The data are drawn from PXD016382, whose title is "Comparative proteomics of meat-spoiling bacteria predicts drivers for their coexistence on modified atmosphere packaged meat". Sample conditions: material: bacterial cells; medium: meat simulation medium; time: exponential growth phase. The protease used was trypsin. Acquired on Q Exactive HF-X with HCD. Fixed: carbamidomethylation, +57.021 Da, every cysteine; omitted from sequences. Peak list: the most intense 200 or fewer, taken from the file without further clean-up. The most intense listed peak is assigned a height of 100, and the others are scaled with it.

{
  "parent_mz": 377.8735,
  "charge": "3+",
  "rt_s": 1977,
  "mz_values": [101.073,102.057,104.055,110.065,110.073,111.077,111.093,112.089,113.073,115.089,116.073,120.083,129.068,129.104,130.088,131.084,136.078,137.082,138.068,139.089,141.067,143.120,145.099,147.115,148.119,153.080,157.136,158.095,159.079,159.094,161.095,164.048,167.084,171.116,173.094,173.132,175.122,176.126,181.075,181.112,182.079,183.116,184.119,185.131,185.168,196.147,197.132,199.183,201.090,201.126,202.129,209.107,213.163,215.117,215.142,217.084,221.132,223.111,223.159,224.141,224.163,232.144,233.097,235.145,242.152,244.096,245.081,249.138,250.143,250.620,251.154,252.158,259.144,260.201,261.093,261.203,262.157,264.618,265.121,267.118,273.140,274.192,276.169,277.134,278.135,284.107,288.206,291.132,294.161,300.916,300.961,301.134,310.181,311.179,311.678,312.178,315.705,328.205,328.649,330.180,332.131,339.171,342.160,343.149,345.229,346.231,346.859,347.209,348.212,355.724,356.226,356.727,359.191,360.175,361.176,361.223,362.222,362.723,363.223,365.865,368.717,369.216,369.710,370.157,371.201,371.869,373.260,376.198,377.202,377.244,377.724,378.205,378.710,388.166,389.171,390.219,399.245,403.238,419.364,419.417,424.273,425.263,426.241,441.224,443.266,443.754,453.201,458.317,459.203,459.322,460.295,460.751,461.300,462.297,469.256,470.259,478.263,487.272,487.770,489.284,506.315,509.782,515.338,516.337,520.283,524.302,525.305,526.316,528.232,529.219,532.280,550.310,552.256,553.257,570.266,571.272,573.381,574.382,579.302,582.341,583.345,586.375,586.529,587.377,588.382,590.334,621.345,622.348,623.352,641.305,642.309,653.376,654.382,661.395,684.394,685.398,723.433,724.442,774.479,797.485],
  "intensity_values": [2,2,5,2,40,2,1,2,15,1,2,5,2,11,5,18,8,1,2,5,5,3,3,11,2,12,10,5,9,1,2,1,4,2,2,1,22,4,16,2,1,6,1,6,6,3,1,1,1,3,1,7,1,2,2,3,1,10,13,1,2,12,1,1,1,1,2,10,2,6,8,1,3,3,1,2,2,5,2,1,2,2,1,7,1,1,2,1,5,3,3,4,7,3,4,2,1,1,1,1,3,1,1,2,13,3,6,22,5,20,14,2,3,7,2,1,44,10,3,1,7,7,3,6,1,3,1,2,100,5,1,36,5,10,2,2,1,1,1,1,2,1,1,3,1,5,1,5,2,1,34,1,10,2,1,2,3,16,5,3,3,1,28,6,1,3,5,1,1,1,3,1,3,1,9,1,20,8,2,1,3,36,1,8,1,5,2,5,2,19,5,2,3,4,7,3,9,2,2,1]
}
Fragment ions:
110.073	H immonium
111.077	H immonium iso1
112.089	R-NH3 immonium
131.084	a2
136.078	Y immonium
137.082	Y immonium iso1
141.067	b2-H2O
158.095	y1-NH3
159.079	b2
175.122	y1
176.126	y1 iso1
215.117	y2-NH3
232.144	y2
242.152	internal AGL
264.618	b5-H2O²⁺
265.121	b5-H2O²⁺ iso1
328.205	y3-NH3
328.649	b7-H2O²⁺
345.229	y3
346.231	y3 iso1
362.222	y7²⁺
362.723	y7²⁺ iso1
363.223	y7²⁺ iso2
370.157	internal SYH-H2O
371.869	prec-H2O³⁺
388.166	internal SYH
389.171	internal SYH iso1
443.754	y8²⁺
458.317	y4
459.203	internal SYHA
459.322	y4 iso1
478.263	y9-H2O²⁺
487.272	y9²⁺
487.770	y9²⁺ iso1
515.338	y5
516.337	y5 iso1
528.232	b5-H2O
586.375	y6
587.377	y6 iso1
588.382	y6 iso2
723.433	y7
724.442	y7 iso1
First choice: GTSYHAGLIGR [99%]
Modified residues: none; Chemical formula: C49H78N16O15; Intensity explained: 32%; Backbone bonds with an ion: 9 of 10; From protein: Glutamine--fructose-6-phosphate aminotransferase [isomerizing] (glmS, A0A2X0QFP9); Protein's organism: Brochothrix thermosphacta; Observed mass: 1130.599 Da; Residues the ladder does not order: G1-T2